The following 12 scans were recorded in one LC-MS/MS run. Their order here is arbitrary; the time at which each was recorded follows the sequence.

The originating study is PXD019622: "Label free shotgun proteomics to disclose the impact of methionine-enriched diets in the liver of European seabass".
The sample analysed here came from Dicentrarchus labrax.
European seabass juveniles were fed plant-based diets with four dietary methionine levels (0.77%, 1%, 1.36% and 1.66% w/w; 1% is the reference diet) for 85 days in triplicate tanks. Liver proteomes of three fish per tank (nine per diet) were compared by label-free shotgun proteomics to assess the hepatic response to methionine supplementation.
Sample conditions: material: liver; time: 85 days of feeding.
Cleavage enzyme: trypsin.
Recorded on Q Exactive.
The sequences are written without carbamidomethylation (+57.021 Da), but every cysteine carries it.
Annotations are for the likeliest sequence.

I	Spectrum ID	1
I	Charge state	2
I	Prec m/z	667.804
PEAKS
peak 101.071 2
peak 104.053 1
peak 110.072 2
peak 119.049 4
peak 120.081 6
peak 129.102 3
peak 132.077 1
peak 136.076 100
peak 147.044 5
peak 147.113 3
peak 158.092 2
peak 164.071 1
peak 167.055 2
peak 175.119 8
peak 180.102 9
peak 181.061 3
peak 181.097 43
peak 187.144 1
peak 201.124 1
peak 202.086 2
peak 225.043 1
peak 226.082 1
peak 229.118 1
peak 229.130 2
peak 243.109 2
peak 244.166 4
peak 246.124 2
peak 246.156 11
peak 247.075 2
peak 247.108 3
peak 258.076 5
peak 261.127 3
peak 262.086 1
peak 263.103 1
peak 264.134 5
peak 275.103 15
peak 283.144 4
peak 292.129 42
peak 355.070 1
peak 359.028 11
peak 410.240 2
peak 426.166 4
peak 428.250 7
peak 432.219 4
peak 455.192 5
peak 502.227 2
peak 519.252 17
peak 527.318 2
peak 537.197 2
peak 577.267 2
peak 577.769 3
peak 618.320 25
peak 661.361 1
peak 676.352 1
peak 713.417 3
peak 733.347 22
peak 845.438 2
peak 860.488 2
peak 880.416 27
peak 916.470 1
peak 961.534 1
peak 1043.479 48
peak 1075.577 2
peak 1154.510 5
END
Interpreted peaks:
- 136.076: imm Y
- 1043.479: y9+
- 292.129: b2+
- 880.416: y8+
- 618.320: y6+
- 733.347: y7+
- 519.252: y5+
- 275.103: b2-NH3+
- 246.156: y2+
- 175.119: y1+
- 120.081: imm F
- 455.192: b3+
- 264.134: a2+
- 1154.510: y10-NH3+
- 432.219: y4+
- 426.166: internal YFD
- 577.769: y10-H2O++ isotope
- 577.267: y10-H2O++
- 502.227: y5-NH3+
- 101.071: imm Q
- 229.130: y2-NH3+
- 158.092: y1-NH3+
- 263.103: internal FD
Putative peptide: YQYFDVSGEAR
Posterior probability: 0.99
Probable second peptide in the scan: IM(ox)NTFSVVPSPK, charge 2, m/z 668.35; its peaks: y1+ 147.113, y2+ 244.166, b2+ 261.127, y4+ 428.250, y5+ 527.318, y7+ 713.417, y8+ 860.488, y9+ 961.534, y10+ 1075.577
RT (min): 68.9

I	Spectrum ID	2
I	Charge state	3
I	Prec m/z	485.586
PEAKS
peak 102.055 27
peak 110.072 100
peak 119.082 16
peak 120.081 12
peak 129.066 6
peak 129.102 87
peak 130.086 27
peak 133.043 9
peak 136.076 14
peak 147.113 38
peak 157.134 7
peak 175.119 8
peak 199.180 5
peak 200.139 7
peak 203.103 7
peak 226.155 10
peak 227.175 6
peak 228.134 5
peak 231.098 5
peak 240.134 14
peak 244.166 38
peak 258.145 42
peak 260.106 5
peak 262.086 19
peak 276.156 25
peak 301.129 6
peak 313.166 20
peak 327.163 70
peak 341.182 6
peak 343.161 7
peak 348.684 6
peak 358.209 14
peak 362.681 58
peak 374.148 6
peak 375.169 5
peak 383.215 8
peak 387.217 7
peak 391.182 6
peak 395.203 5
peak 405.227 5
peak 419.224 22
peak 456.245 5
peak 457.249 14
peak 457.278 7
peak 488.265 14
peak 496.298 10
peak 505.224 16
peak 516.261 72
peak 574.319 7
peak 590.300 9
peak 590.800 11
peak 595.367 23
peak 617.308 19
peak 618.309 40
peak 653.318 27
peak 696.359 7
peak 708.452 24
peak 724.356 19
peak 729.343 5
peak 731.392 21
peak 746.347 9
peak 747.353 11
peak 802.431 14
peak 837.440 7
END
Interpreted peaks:
- 110.072: imm H
- 129.102: y1-H2O+
- 516.261: b4+
- 327.163: b5++
- 362.681: b6++
- 258.145: y2-H2O+
- 618.309: y5+
- 147.113: y1+
- 130.086: y1-NH3+
- 653.318: b5+
- 102.055: imm E
- 276.156: y2+
- 419.224: b7++
- 731.392: y6+
- 724.356: b6+
- 505.224: y4+
- 802.431: y7+
- 488.265: a4+
- 120.081: b2-NH3++
- 590.800: b10++ isotope
- 590.300: b10++
- 343.161: internal LND
- 696.359: a6+
- 837.440: b7+
- 387.217: b3+
- 200.139: internal LN-CO
- 227.175: internal LL
- 391.182: y3+
- 456.245: internal LLND
- 228.134: internal LN
- 199.180: internal LL-CO
Putative peptide: RVMEHALLNDEK
Posterior probability: 0.99
RT (min): 23.4

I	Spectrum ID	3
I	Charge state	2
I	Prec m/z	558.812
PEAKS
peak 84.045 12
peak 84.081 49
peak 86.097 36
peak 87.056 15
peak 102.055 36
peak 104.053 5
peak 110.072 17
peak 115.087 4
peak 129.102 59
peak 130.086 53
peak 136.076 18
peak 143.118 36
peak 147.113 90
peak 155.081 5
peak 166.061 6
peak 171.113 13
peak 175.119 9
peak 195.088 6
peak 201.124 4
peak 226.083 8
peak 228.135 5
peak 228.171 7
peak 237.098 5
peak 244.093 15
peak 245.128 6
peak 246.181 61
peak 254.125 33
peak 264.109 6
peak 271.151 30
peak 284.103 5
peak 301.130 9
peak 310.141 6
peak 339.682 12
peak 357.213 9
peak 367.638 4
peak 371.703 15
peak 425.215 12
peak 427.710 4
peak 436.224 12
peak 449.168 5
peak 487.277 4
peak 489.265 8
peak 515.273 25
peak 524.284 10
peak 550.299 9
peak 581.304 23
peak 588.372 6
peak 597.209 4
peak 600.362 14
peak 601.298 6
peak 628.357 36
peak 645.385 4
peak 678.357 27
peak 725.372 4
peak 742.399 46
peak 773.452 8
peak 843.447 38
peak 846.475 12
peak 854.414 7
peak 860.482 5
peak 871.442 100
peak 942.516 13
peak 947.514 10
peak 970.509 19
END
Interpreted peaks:
- 871.442: b7+
- 147.113: y1+
- 246.181: y2+
- 129.102: y1-H2O+
- 130.086: y1-NH3+
- 84.081: imm K-NH3
- 742.399: b6+
- 843.447: a7+
- 628.357: b5+
- 102.055: imm E
- 86.097: imm L/I
- 254.125: b2-NH3+
- 271.151: b2+
- 515.273: b4+
- 970.509: b8+
- 244.093: internal NE
- 87.056: a1+
- 371.703: b6++
- 600.362: a5+
- 942.516: a8+
- 436.224: b7++
- 846.475: y7+
- 84.045: imm E-H2O
- 357.213: y3-H2O+
- 550.299: p-NH3++
- 226.083: internal NE-H2O
- 489.265: y4+
- 228.171: y2-H2O+
- 854.414: b7-NH3+
- 601.298: internal PFINE
- 245.128: internal PF
- 228.135: internal IN
- 427.710: b7-NH3++
- 725.372: b6-NH3+
- 487.277: a4+
Putative peptide: NRPFINEVK
Posterior probability: 0.99
RT (min): 26.2

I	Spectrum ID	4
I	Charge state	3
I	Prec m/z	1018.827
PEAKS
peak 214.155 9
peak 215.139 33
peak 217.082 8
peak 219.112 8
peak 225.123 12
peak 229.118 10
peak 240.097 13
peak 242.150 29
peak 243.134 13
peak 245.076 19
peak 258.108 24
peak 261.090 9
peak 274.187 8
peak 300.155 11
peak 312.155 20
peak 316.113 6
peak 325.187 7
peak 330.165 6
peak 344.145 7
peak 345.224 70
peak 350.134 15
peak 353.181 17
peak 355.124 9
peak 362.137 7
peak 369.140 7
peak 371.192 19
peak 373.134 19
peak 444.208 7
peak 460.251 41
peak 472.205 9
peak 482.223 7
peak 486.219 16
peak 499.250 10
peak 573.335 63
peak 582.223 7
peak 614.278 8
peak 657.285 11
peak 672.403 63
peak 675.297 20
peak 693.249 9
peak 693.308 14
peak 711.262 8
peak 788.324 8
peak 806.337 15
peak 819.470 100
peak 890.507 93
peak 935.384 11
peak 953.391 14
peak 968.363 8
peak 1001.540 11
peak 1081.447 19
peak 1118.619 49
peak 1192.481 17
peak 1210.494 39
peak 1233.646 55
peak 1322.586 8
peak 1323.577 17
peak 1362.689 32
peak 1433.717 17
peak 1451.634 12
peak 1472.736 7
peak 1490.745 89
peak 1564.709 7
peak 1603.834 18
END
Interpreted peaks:
- 819.470: y7+
- 890.507: y8+
- 1490.745: y14+
- 345.224: y3+
- 573.335: y5+
- 672.403: y6+
- 1233.646: y11+
- 1118.619: y10+
- 460.251: y4+
- 1210.494: b10+
- 215.139: a2+
- 1362.689: y12+
- 242.150: internal LQ
- 258.108: internal EQ
- 312.155: b3-H2O+
- 675.297: b6-H2O+
- 1081.447: b9+
- 373.134: internal GAED
- 371.192: internal QEL
- 245.076: internal ED
- 1603.834: y15+
- 1192.481: b10-H2O+
- 353.181: internal QEL-H2O
- 1433.717: y13+
- 1323.577: b11+
- 806.337: b7-H2O+
- 350.134: internal SFD
- 953.391: b8+
- 693.308: b6+
- 243.134: b2+
- 240.097: internal EQ-H2O
- 225.123: b2-H2O+
- 1451.634: b12+
- 1001.540: y9-H2O+
- 300.155: internal VEA
- 935.384: b8-H2O+
- 229.118: internal VE
- 499.250: internal QELQ
- 261.090: internal ME
- 214.155: internal LQ-CO
- 219.112: internal AF
- 274.187: y2+
- 217.082: internal DT
- 362.137: internal TME
- 344.145: internal EDV
- 1472.736: y14-H2O+
- 1564.709: b13+
- 316.113: internal AED
- 330.165: b3+
Putative peptide: EISFDTMEQELQIGAEDVEAFVIDAVR
Posterior probability: 0.99
RT (min): 158.8

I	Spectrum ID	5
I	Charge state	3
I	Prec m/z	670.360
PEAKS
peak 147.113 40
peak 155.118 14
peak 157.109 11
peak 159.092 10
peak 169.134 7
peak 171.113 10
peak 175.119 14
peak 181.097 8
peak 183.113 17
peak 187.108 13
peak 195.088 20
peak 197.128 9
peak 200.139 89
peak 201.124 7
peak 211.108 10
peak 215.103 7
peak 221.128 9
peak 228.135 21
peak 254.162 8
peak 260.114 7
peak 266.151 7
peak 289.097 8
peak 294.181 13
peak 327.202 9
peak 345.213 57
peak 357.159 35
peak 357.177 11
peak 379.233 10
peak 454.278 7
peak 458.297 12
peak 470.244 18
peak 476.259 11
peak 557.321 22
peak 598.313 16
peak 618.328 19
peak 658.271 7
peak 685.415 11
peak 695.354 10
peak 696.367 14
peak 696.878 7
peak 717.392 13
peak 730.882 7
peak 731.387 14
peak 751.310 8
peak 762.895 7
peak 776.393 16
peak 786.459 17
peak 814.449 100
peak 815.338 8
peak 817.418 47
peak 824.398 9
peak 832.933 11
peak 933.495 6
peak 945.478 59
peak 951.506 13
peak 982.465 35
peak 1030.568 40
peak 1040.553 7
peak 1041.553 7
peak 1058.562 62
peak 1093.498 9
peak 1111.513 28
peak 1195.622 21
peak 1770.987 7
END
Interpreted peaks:
- 814.449: y7+
- 1058.562: b9+
- 945.478: b8+
- 345.213: y3+
- 817.418: b7+
- 147.113: y1+
- 1030.568: a9+
- 357.159: internal PVC
- 1195.622: b10+
- 618.328: y5+
- 470.244: internal PVCL
- 183.113: internal VT-H2O
- 776.393: b13++
- 598.313: b10++
- 951.506: y8+
- 717.392: y6+
- 458.297: y4+
- 476.259: y8++
- 832.933: b14++
- 357.177: internal DQI
- 327.202: y3-H2O+
- 197.128: internal PV
- 254.162: b2+
- 201.124: internal VT
- 169.134: internal PV-CO
- 454.278: b4+
- 1041.553: b9-H2O+ isotope
- 1040.553: b9-H2O+
- 933.495: y8-H2O+
Putative peptide: RPVTFTDQIHPVCLPTK
Posterior probability: 0.99
RT (min): 65.8

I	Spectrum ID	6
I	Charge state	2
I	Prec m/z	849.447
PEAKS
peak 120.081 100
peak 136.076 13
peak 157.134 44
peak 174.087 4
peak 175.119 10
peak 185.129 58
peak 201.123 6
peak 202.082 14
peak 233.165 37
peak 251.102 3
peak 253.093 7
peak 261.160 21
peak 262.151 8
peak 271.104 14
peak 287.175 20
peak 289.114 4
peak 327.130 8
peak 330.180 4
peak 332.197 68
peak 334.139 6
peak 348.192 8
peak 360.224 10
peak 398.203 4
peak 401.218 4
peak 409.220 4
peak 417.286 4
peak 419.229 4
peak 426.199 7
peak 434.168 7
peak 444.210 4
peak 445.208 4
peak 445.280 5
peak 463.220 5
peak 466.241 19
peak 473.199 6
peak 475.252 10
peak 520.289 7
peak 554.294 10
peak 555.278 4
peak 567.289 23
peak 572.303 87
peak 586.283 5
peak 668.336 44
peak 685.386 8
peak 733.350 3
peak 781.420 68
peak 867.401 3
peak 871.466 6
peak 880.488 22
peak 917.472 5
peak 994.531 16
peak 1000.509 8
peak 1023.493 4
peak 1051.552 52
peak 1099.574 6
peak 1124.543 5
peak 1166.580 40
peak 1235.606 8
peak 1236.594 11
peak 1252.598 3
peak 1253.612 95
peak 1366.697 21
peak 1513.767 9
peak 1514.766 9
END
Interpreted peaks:
- 120.081: imm F
- 1253.612: y12+
- 781.420: y7+
- 332.197: b3+
- 185.129: b2+
- 1051.552: y10+
- 157.134: a2+
- 668.336: y6+
- 1166.580: y11+
- 233.165: internal IF-CO
- 567.289: y5+
- 880.488: y8+
- 261.160: internal IF
- 1366.697: y13+
- 466.241: y4+
- 994.531: y9+
- 1236.594: y12-NH3+
- 175.119: y1+
- 1514.766: y14+ isotope
- 1513.767: y14+
- 262.151: y2+
- 348.192: internal FLS
- 1235.606: y12-H2O+
- 201.123: internal LS
- 463.220: internal FLSD
- 917.472: b9+
- 445.280: b4+
- 409.220: y3+
- 330.180: internal FLS-H2O
- 417.286: a4+
Putative peptide: AIFLSDGNVLTTGFSR
Posterior probability: 0.99
RT (min): 119.7

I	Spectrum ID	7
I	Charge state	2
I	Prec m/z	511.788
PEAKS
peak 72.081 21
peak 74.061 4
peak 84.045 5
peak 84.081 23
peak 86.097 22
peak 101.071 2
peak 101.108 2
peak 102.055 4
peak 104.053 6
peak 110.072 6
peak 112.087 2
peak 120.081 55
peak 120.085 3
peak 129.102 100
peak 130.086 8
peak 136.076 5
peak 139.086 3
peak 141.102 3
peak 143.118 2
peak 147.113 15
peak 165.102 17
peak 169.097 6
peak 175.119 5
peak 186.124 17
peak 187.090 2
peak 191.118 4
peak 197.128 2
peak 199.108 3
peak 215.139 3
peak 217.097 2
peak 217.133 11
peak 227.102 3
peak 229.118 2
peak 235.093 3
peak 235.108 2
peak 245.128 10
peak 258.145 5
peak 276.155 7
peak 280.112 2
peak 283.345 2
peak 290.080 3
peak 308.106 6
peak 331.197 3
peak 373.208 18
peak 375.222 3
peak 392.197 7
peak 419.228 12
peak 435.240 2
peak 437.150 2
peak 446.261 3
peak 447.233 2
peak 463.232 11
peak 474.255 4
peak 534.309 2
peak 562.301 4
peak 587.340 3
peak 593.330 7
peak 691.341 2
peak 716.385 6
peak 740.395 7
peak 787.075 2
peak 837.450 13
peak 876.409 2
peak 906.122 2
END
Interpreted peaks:
- 129.102: y1-H2O+
- 120.081: imm F
- 84.081: imm K-NH3
- 72.081: imm V
- 186.124: b2+
- 147.113: y1+
- 837.450: y7+
- 419.228: y7++
- 463.232: internal PFFA
- 130.086: y1-NH3+
- 593.330: y5+
- 392.197: internal PFF
- 276.155: y2+
- 740.395: y6+
- 169.097: b2-NH3+
- 84.045: imm E-H2O
- 258.145: y2-H2O+
- 102.055: imm E
- 562.301: internal PFFAV
- 375.222: y3+
- 446.261: y4+
- 101.108: imm K
- 691.341: internal PFFAVE
Putative peptide: GKPFFAVEK
Posterior probability: 0.99
RT (min): 36.9

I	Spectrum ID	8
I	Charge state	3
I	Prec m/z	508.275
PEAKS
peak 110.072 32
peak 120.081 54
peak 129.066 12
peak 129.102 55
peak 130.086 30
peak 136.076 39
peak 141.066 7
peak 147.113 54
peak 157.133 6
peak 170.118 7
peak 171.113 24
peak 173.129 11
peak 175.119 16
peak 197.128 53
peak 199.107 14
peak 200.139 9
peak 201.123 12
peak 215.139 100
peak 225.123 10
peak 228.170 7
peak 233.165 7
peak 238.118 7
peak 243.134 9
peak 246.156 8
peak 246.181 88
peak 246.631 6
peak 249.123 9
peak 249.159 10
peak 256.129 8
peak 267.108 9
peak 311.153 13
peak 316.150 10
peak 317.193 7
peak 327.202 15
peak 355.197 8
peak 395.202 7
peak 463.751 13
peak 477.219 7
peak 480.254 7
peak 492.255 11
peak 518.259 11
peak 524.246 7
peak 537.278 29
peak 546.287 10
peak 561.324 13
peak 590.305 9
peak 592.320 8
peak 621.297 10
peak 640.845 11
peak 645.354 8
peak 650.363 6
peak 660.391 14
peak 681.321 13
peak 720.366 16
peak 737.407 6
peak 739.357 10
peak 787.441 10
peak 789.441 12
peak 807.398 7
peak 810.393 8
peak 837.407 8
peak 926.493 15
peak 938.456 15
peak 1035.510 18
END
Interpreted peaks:
- 215.139: a2+
- 246.181: y2+
- 129.102: y1-H2O+
- 147.113: y1+
- 110.072: imm H
- 130.086: y1-NH3+
- 926.493: y8+
- 660.391: y6+
- 463.751: y8++
- 561.324: y5+
- 789.441: y7+
- 640.845: y12++
- 492.255: internal PTGVH
- 621.297: internal PTGVHE
- 316.150: internal EVS
- 225.123: b2-H2O+
- 243.134: b2+
- 592.320: y11++
- 256.129: internal PTG
- 355.197: internal PTGV
- 395.202: internal TGVH
- 238.118: internal PTG-H2O
- 228.170: y2-H2O+
Putative peptide: ELPTGVHEVSIDVK
Posterior probability: 0.99
RT (min): 62.6

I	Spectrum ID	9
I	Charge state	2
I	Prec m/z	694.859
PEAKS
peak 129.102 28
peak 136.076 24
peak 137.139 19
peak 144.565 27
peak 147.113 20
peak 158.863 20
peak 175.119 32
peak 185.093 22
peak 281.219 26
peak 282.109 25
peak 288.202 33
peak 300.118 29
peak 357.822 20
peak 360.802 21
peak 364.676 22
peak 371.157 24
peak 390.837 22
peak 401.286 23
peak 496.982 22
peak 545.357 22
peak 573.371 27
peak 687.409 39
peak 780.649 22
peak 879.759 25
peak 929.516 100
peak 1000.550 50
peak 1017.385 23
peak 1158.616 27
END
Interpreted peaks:
- 929.516: y8+
- 1000.550: y9+
- 687.409: y6+
- 288.202: y2+
- 175.119: y1+
- 300.118: b3-H2O+
- 573.371: y5+
- 1158.616: y11+
- 371.157: b4-H2O+
- 401.286: y3+
Putative peptide: ETSAANQNTALIR
Posterior probability: 0.99
RT (min): 32.0

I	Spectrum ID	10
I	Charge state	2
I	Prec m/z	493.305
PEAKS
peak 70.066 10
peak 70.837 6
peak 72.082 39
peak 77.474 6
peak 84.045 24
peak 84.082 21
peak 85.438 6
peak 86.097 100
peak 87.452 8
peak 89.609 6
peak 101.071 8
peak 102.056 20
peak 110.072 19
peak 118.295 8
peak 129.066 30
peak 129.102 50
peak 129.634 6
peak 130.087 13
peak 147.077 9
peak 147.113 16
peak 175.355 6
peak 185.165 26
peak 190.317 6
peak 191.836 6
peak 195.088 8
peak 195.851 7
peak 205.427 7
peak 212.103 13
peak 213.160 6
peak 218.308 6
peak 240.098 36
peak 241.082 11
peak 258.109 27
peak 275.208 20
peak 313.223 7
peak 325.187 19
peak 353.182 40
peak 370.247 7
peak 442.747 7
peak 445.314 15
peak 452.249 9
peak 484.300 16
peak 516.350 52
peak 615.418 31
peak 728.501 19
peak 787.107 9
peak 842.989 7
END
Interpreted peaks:
- 86.097: imm L/I
- 516.350: y5+
- 129.102: y1-H2O+
- 353.182: b3-H2O+
- 72.082: imm V
- 240.098: b2-H2O+
- 615.418: y6+
- 129.066: internal AG
- 258.109: b2+
- 185.165: internal LV-CO
- 84.045: imm E-H2O
- 84.082: imm K-NH3
- 275.208: y2+
- 102.056: a1+
- 728.501: y7+
- 147.113: y1+
- 484.300: p-H2O++
- 445.314: y4+
- 130.087: y1-NH3+
- 241.082: b2-NH3+
- 452.249: b4-H2O+
- 101.071: imm Q
- 370.247: internal AGLK
- 213.160: internal LV
Putative peptide: EQLVAGLKK
Posterior probability: 0.99
RT (min): 24.9

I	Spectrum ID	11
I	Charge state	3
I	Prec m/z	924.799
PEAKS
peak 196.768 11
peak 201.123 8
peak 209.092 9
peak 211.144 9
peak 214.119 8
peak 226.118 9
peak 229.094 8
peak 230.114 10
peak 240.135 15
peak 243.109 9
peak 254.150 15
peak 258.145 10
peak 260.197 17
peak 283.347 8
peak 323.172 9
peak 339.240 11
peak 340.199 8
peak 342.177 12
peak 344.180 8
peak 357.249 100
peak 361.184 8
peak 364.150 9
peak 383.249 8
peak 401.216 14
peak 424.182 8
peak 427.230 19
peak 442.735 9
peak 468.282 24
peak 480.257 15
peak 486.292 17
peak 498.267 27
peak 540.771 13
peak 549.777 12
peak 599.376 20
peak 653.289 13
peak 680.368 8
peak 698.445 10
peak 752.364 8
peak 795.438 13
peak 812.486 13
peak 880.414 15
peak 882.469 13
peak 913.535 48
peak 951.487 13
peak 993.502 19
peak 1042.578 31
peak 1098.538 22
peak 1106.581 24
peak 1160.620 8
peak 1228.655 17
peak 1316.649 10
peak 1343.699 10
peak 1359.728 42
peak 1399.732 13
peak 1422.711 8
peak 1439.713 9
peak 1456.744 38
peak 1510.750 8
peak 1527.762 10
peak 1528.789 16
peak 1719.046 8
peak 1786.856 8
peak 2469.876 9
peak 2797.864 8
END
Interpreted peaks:
- 357.249: y3+
- 913.535: y8+
- 1456.744: y13+
- 1042.578: y9+
- 498.267: b5+
- 468.282: y4-H2O+
- 1098.538: b11+
- 599.376: y5+
- 427.230: b4+
- 1228.655: y10+
- 486.292: y4+
- 260.197: y2+
- 480.257: b5-H2O+
- 812.486: y7+
- 540.771: b11-H2O++
- 795.438: b8+
- 951.487: b10-H2O+
- 882.469: b9+
- 1399.732: y12+
- 549.777: b11++
- 339.240: y3-H2O+
- 1316.649: b13+
- 698.445: y6+
- 364.150: internal SEF
- 211.144: internal PL
- 1439.713: y13-NH3+
- 201.123: internal SL
- 340.199: internal PNK
- 1786.856: y16-NH3+
- 1510.750: y14-NH3+
- 229.094: internal GGN
- 214.119: b4++
Putative peptide: SPNKAPSLSSEFAGGNWETNVLEPLK
Posterior probability: 0.99
RT (min): 116.0

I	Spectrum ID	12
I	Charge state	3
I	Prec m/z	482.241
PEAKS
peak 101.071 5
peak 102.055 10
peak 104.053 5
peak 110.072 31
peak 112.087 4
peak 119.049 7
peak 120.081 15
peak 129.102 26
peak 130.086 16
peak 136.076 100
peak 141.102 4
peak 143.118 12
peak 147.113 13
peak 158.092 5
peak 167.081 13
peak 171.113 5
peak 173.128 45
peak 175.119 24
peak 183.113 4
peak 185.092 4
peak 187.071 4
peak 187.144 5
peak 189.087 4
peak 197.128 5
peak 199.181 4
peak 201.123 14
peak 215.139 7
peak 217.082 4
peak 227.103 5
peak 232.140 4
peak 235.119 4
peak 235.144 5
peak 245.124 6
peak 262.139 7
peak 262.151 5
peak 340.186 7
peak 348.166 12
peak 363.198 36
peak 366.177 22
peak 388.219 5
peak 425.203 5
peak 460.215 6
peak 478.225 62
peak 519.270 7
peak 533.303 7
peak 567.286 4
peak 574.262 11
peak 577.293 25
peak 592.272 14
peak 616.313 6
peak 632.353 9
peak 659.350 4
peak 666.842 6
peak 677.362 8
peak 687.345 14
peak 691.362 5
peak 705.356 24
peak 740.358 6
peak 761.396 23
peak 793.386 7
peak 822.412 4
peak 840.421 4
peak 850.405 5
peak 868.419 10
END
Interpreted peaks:
- 136.076: imm Y
- 478.225: y4+
- 363.198: y3+
- 110.072: imm H
- 577.293: y5+
- 705.356: b6+
- 175.119: y1+
- 366.177: b3+
- 592.272: b5+
- 687.345: b6-H2O+
- 201.123: a2+
- 348.166: b3-H2O+
- 574.262: b5-H2O+
- 102.055: a1+
- 868.419: b7+
- 677.362: a6+
- 340.186: internal PEL
- 740.358: y6+
- 460.215: y4-H2O+
- 245.124: y2-NH3+
- 850.405: b7-H2O+
- 158.092: y1-NH3+
- 227.103: internal PE
- 262.151: y2+
- 189.087: internal TS
- 840.421: a7+
- 235.119: internal HP
- 217.082: internal DT
- 112.087: imm R-NH3
Putative peptide: EVHPELYVDTSR
Posterior probability: 0.99
RT (min): 46.7